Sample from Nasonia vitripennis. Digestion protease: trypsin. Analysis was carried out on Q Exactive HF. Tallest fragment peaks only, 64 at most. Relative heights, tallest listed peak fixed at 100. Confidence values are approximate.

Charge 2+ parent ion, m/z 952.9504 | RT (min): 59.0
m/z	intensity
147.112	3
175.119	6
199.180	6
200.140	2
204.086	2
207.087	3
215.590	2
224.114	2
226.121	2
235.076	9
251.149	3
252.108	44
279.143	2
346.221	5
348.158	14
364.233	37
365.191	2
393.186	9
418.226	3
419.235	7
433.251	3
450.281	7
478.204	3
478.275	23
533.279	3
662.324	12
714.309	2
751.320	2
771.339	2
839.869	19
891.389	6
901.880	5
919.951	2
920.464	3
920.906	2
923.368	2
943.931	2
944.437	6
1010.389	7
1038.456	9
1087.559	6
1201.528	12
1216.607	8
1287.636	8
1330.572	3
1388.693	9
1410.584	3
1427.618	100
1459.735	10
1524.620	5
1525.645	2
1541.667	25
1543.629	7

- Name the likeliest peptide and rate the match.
  LIHNPEYFNDENPFR, probability 99%

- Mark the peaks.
  175.119 -> y1 | 199.180 -> a2 | 224.114 -> int HN-CO | 251.149 -> int IH | 252.108 -> int HN | 346.221 -> b3-H2O | 364.233 -> b3 | 365.191 -> int IHN | 419.235 -> y3 | 450.281 -> a4 | 478.204 -> int HNPE | 478.275 -> b4 | 533.279 -> y4 | 662.324 -> y5 | 714.309 -> y11++ | 771.339 -> y12++ | 839.869 -> y13++ | 891.389 -> y7 | 943.931 -> prec-H2O++ | 944.437 -> prec-NH3++ | 1038.456 -> y8 | 1201.528 -> y9 | 1330.572 -> y10 | 1410.584 -> y11-NH3 | 1427.618 -> y11 | 1524.620 -> y12-NH3 | 1541.667 -> y12

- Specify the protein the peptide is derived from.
  Calnexin (100124226, A0A7M7QIR3), residues 393 to 407.

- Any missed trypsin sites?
  None present.

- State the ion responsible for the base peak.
  The ion y11 accounts for m/z 1427.618: the last 11 residues (PEYFNDENPFR), charge 1+.

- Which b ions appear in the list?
  b3 and b4.